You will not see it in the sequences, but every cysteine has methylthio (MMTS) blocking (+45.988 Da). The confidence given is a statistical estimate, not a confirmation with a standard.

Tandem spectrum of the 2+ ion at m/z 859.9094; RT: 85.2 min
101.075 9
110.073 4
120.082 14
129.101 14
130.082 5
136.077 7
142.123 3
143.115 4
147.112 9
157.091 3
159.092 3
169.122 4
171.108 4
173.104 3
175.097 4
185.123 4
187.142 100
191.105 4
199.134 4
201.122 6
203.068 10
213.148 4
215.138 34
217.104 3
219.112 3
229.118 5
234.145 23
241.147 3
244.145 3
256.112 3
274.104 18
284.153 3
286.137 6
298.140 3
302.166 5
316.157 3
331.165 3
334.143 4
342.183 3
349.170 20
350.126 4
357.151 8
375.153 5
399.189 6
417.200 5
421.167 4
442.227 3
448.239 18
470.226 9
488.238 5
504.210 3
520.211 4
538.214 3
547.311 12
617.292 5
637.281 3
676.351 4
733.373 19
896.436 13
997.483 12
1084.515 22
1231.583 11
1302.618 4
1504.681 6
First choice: TLSDAFSTYGEVVDSK
Posterior probability: 99%
PTMs: none
Elemental formula: C75H115N17O29
Monoisotopic mass: 1717.8047 Da
Explained intensity: 76%
Bond coverage: 13 of 15
Fragment ions:
m/z 120.082: imm F
m/z 129.101: y1-H2O
m/z 136.077: imm Y
m/z 147.112: y1
m/z 187.142: a2
m/z 201.122: int LS
m/z 203.068: int SD
m/z 215.138: b2
m/z 219.112: int AF
m/z 229.118: int EV
m/z 234.145: y2
m/z 274.104: int SDA
m/z 286.137: int GEV
m/z 331.165: y3-H2O
m/z 349.170: y3
m/z 399.189: b4-H2O
m/z 417.200: b4
m/z 448.239: y4
m/z 470.226: b5-H2O
m/z 488.238: b5
m/z 547.311: y5
m/z 617.292: b6-H2O
m/z 676.351: y6
m/z 733.373: y7
m/z 896.436: y8
m/z 997.483: y9
m/z 1084.515: y10
m/z 1231.583: y11
m/z 1302.618: y12
m/z 1504.681: y14

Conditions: Sample species: Solanum tuberosum. Experimental condition: material: tuber tissue. The protease here was trypsin. Tandem mass spectra were obtained on Q Exactive.